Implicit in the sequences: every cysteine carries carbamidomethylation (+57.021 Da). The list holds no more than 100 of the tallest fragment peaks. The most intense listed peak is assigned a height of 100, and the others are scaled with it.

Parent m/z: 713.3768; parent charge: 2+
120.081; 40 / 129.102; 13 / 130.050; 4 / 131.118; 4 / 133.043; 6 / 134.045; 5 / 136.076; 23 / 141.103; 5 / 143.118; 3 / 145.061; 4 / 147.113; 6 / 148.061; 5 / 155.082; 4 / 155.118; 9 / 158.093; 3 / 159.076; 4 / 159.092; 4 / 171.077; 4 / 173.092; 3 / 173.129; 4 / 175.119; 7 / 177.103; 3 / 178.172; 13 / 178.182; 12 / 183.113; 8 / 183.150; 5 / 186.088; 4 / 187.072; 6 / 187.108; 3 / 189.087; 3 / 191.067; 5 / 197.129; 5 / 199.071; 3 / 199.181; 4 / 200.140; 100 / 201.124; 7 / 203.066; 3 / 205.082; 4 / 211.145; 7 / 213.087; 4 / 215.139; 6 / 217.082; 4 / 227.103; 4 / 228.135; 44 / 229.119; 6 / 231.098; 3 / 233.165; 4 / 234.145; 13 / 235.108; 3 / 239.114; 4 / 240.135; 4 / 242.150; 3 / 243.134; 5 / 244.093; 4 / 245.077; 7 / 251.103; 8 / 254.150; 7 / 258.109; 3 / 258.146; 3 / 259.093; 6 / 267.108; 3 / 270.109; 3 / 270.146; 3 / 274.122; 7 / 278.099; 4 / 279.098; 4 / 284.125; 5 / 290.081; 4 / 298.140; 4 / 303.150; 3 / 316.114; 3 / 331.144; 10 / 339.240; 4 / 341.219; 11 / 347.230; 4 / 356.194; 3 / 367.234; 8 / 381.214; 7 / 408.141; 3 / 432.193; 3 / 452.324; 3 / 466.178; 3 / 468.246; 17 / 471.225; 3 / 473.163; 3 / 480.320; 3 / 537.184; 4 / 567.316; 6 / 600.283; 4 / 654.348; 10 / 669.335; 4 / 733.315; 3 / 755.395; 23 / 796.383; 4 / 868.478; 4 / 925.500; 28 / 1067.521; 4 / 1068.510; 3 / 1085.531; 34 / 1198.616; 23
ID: NIICGITSVSFSK 99%
Mods: only the fixed ones; Molecular formula: C62H104N16O20S; Theoretical neutral mass: 1424.7334 Da; Mass error: +4.0 ppm; Backbone bonds with an ion: 11 of 12; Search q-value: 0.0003; Specificity: one end was not made by the enzyme
Peak assignments:
- 200.14: a2
- 228.14: b2
- 120.08: immonium F
- 1085.53: y10
- 925.50: y9
- 755.40: y7
- 1198.62: y11
- 468.25: y4
- 129.10: y1-H2O
- 234.15: y2
- 341.22: b3
- 331.14: int ICG
- 654.35: y6
- 274.12: int IC
- 381.21: y3
- 147.11: y1
- 133.04: immonium C(cam)
- 215.14: int IT
- 567.32: y5
- 197.13: int IT-H2O
- 868.48: y8
- 1067.52: y10-H2O
- 171.08: int TS-H2O
- 187.11: int SV
- 235.11: int SF
- 189.09: int TS
- 1068.51: y10-NH3
- 432.19: int CGIT

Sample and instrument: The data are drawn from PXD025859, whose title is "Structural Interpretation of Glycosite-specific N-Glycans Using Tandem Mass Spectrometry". The sample: organism: Mus musculus; material: brain; treatment: sialidase. Proteins were cut into peptides with trypsin. These are HCD spectra acquired on Orbitrap Fusion Lumos.